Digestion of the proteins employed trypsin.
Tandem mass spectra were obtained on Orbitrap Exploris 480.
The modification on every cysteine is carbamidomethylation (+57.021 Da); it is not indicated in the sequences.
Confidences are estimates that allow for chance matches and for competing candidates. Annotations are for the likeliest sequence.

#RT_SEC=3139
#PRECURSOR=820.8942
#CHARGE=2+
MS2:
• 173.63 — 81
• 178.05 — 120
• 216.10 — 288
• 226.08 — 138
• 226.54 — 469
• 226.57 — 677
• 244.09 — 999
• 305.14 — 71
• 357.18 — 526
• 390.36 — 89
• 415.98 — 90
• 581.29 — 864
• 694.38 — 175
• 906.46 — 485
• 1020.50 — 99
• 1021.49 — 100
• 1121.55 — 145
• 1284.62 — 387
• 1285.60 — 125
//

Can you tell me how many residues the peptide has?
Length: 14 residues.

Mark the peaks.
581.29 (y5+); 694.38 (y6+); 906.46 (y8+); 1020.50 (y9+); 1121.55 (y10+); 1284.62 (y11+); 244.09 (b2+); 357.18 (b3+); 226.08 (b2-H2O+); 216.10 (a2+); 1021.49 (y9+ isotope)

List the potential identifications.
NEIYTNPDIPSSYK
Estimated probability: 99%